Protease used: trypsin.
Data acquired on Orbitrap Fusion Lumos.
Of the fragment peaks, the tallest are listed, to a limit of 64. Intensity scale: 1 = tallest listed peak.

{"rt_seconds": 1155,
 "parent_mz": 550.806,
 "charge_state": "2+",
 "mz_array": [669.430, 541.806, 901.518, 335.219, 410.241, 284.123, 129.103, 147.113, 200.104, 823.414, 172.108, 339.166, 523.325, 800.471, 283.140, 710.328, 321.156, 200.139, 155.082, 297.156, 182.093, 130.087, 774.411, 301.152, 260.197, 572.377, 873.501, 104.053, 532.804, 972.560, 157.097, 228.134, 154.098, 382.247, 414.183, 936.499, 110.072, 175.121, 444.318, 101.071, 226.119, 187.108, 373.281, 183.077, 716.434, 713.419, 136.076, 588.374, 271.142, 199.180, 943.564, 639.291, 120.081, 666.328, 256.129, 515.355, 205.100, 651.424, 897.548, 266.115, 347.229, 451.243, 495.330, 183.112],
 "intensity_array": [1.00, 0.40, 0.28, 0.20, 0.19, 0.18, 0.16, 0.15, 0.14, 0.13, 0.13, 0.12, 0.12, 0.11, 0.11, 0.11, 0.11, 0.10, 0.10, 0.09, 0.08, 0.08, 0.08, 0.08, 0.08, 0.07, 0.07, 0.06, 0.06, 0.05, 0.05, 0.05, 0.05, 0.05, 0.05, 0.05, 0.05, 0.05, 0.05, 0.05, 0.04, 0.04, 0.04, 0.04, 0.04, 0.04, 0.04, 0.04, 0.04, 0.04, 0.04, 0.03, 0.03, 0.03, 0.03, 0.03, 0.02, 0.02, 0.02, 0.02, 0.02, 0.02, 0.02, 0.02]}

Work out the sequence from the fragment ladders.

The uncharged mass of the precursor at m/z 550.806 (2+) is 1099.597 Da.

y series, C-terminal end first, starting from the mass of water plus a proton (19.018):
y1 147.113: +128.095 = K
y2 260.197: +113.084 = L/I
y3 373.281: +113.084 = L/I
y4 444.318: +71.037 = A
y5 515.355: +71.037 = A
y6 572.377: +57.022 = G
y7 669.430: +97.053 = P
y8 800.471: +131.041 = M
y9 901.518: +101.047 = T
y10 972.560: +71.042 = A
From the last y ion up to MH+: 128.04 = Q

b ladder as read from the N-terminus, with a proton (1.007) as the base:
b2 200.104: +199.097 = a gap that fits A + Q (order open)
b3 301.152: +101.048 = T

Sequence matched: QATMPGAALIK (theoretical mass 1099.606 Da). The masses do not tell L from I, so that choice is not read from the ladders.

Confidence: high, 90%
Fragment matches: y7 669.430; p-H2O 2+ 541.806; y9 901.518; y7 2+ 335.219; internal PGAAL 410.241; b3-NH3 284.123; y1-H2O 129.103; y1 147.113; b2 200.104; b9-H2O 823.414; a2 172.108; internal PGAALI 523.325; y8 800.471; b3-H2O 283.140; b8-H2O 710.328; internal PG 155.082; internal PGAA 297.156; b2-H2O 182.093; y1-NH3 130.087; b3 301.152; y2 260.197; y6 572.377; immonium M 104.053; y10 972.560; b4-H2O 414.183; b10-H2O 936.499; y4 444.318; a1 101.071; internal PGA 226.119; y3 373.281; b2-NH3 183.077; b7-H2O 639.291; y5 515.355